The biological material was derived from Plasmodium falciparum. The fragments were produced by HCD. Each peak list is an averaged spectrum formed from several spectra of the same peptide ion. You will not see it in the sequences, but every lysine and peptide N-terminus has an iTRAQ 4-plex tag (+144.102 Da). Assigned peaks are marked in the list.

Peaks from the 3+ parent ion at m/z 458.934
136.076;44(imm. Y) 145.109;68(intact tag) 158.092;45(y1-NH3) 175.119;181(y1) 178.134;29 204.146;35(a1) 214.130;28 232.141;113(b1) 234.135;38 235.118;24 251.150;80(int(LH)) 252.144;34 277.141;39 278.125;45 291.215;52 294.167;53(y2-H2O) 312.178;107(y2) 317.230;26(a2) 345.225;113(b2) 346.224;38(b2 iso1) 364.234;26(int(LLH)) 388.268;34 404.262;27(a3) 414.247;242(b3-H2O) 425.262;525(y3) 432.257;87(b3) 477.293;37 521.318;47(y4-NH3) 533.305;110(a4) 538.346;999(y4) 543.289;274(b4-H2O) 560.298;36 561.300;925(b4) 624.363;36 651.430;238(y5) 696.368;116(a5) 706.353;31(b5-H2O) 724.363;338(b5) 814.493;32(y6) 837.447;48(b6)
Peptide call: SISEYILLHR 0.99
Modifications: only the fixed ones; Chemical formula: C60[13C]3H103N16[15N]O17; Monoisotopic mass: 1373.7789 Da; Share of listed intensity explained: 92%; Backbone bonds with an ion: 9 of 9